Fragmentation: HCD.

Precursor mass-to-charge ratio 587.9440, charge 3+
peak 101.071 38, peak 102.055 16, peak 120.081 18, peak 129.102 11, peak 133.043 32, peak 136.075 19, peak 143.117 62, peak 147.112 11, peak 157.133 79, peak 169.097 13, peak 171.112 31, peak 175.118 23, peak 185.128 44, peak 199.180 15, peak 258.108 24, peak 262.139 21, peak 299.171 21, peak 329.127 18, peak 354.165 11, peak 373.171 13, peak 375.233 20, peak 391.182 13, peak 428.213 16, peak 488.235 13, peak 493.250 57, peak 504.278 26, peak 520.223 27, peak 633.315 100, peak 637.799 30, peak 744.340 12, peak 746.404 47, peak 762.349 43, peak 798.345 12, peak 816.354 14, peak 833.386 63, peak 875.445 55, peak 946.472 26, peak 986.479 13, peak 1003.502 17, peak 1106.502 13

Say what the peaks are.
ion	m/z
y1+ +K	147.11
y2+ +D	262.14
y3+ +E	391.18
y4+ +E	520.22
y6+ +EI	762.35
y7+ +A	833.39
y8+ +L	946.47
y9+ +C[Carbamidomethyl]	1106.50
y11++ +PA	637.80
b2+ +AL	185.13
b5+ +SSE	488.24
b8+ +PAC[Carbamidomethyl]	816.35
y1-H2O+	129.10
y3-H2O+	373.17
y6-H2O+	744.34
b8-H2O+	798.35
a2+	157.13
int PA	169.10
int PAC[Carbamidomethyl]	329.13
imm E	102.06
imm C(cam)	133.04

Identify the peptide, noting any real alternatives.
ALSSEPAC[Carbamidomethyl]LAEIEEDK, 99%

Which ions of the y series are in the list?
y1, y2, y3, y4, y6, y7, y8, y9 and y11.

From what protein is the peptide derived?
DNA-dependent protein kinase catalytic subunit (PRKDC, P78527), residues 3340 to 3355.

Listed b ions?
b2, b5 and b8.